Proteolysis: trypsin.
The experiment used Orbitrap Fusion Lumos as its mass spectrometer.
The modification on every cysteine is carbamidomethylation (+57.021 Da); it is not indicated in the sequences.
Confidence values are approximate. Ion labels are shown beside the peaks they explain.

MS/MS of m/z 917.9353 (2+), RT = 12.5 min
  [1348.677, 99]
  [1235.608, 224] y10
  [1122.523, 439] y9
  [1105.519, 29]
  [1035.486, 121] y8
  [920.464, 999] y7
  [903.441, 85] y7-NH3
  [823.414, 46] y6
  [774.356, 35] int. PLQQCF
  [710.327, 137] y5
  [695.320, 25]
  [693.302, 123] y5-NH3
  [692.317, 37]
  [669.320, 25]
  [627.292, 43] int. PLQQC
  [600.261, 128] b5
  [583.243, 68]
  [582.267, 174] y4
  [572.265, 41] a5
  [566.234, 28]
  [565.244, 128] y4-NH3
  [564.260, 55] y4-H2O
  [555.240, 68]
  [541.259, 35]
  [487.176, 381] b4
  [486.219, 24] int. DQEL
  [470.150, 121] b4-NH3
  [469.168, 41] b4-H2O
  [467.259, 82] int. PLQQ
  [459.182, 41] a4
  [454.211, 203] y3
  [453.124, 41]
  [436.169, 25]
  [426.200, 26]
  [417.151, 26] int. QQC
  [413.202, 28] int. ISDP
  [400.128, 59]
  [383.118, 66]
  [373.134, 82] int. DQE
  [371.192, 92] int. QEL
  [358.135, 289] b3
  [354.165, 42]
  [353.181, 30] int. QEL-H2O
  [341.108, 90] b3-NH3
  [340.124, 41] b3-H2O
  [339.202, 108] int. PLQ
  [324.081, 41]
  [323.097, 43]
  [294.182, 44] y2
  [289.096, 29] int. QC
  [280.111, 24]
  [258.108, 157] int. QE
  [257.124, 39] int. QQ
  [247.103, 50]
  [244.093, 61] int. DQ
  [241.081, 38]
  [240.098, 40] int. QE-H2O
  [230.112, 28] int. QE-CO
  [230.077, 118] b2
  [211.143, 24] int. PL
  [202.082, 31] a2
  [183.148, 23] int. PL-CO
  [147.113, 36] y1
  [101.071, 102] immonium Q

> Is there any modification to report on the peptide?
No, none.

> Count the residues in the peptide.
A total of 15 residues.

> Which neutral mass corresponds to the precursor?
1833.856 Da = 2 × (m/z − 1.00728).

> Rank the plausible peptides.
NDQELISDPLQQCFK
ID confidence: 99%

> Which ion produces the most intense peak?
That peak, m/z 920.464, is y7: the last 7 residues (PLQQCFK), charge 1+.

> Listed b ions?
b2, b3, b4 and b5.

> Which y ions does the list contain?
y1, y2, y3, y4, y5, y6, y7, y8, y9 and y10.

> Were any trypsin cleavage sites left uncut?
None were missed.